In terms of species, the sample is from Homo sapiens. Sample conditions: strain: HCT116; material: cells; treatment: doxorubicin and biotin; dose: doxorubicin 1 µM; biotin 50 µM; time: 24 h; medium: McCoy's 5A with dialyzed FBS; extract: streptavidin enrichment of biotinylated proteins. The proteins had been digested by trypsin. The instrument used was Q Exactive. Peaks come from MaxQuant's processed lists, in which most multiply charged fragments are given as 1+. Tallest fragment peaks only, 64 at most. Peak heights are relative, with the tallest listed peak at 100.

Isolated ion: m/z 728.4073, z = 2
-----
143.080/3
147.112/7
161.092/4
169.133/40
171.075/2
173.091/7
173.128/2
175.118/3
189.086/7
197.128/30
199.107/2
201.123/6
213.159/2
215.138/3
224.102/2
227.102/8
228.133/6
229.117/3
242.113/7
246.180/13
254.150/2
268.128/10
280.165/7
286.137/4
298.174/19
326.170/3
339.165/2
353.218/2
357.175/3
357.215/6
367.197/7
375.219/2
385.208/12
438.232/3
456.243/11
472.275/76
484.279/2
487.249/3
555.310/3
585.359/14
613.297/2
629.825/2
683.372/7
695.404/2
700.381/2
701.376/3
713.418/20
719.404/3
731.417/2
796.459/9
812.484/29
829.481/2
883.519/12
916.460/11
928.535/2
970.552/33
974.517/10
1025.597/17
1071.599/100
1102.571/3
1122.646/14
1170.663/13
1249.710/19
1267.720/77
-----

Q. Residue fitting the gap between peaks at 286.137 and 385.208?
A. The spacing comes out at 99.071. That corresponds to valine (V), residue mass 99.068.

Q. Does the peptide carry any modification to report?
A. No modifications to list.

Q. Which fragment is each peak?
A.
147.112	y1
246.180	y2
375.219	y3
472.275	y4
585.359	y5
713.418	y6
812.484	y7
883.519	y8
970.552	y9
1071.599	y10
1170.663	y11
1267.720	y12
189.086	b2
286.137	b3
385.208	b4
357.215	y3-H2O
695.404	y6-H2O
1249.710	y12-H2O
171.075	b2-H2O
268.128	b3-H2O
367.197	b4-H2O
161.092	a2
719.404	precursor-H2O²⁺
169.133	int. PV-CO
173.128	int. VT-CO
197.128	int. PV
199.107	int. TP
201.123	int. VT
227.102	int. PE
228.133	int. VQ
229.117	int. EV
280.165	int. TPV-H2O
298.174	int. TPV
326.170	int. PEV
456.243	int. PVTSA
555.310	int. PVTSAV

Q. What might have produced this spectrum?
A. STPVTSAVQIPEVK [secure]